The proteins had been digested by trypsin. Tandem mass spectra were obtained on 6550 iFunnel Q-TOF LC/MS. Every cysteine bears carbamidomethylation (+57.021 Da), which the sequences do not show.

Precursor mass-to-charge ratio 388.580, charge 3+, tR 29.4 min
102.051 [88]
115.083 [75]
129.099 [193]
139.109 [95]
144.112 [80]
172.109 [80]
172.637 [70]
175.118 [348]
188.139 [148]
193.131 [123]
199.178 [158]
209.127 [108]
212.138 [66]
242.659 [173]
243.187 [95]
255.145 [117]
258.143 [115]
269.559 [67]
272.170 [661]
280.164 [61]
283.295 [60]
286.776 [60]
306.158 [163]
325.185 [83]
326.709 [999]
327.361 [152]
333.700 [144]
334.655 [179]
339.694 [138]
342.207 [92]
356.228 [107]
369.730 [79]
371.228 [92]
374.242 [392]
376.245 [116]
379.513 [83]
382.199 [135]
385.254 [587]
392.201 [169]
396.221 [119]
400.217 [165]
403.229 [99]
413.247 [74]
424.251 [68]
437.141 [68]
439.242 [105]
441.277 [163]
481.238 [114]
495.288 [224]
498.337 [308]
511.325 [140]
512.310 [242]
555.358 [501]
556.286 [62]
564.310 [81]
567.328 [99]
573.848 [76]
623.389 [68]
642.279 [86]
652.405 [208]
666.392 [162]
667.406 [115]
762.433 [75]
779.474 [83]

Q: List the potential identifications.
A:
- [Carbamyl]-VGLKAPGIIPR - strong

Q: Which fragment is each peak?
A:
a2: 172.109
y1: 175.118
y3++: 193.131
b4-H2O++: 212.138
y2-NH3: 255.145
y2: 272.170
b7-NH3++: 325.185
y6++: 326.709
b7++: 333.700
y3: 385.254
b4-NH3: 424.251
b4: 441.277
b5-NH3: 495.288
y4: 498.337
y10++: 511.325
y5: 555.358
y6: 652.405
b7: 666.392
b8: 779.474

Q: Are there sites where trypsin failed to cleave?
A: 1: after K4.